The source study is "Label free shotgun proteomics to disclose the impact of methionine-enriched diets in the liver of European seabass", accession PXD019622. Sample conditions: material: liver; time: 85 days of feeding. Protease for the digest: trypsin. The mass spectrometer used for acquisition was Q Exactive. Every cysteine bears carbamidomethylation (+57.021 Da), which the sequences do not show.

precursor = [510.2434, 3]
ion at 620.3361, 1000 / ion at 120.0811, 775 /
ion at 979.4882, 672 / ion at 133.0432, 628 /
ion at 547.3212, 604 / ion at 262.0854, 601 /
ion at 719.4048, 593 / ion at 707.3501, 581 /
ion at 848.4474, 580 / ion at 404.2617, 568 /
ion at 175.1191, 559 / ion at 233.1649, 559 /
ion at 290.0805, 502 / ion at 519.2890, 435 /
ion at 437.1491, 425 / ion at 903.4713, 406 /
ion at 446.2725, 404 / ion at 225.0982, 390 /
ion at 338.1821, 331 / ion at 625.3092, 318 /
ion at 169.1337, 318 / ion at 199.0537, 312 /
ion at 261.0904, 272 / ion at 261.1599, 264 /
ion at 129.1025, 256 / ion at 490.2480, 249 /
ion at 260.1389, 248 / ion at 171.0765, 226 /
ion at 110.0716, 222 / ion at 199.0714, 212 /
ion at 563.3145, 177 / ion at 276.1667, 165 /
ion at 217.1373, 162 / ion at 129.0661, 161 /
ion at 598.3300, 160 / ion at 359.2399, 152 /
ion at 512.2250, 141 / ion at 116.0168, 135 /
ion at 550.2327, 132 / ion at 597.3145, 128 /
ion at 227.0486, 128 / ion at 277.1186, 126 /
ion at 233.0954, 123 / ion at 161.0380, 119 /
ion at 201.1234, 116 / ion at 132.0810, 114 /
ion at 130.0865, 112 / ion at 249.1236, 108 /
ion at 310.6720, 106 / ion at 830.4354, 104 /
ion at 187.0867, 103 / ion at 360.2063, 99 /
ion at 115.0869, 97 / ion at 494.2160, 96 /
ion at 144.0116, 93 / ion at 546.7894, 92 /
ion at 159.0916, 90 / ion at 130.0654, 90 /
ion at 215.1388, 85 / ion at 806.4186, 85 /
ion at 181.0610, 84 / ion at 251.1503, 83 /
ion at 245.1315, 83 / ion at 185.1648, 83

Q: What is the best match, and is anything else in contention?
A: CEFIMEVTDKTR
Estimated confidence: firm, 99%

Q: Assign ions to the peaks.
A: 120.0811: F immonium, 133.0432: a_1, 175.1191: y_1, 201.1234: internal VT, 217.1373: internal IM-CO, 233.0954: internal ME-CO, 233.1649: internal FI-CO, 245.1315: internal IM, 249.1236: internal EF-CO, 261.0904: internal ME, 261.1599: internal FI, 262.0854: a_2, 276.1667: y_2, 277.1186: internal EF, 290.0805: b_2, 310.6720: y_5 2+, 360.2063: y_6 2+, 404.2617: y_3, 437.1491: b_3, 490.2480: y_8 2+, 519.2890: y_4, 546.7894: y_9 2+, 550.2327: b_4, 620.3361: y_5, 719.4048: y_6, 830.4354: y_7-H2O, 848.4474: y_7, 979.4882: y_8
Apparently also in the isolation window: TWSHLPVCTSALR (3+, m/z 509.93): 359.2399: y_3, 446.2725: y_4, 512.2250: b_4, 547.3212: y_5, 625.3092: b_5, 707.3501: y_6, 806.4186: y_7, 903.4713: y_8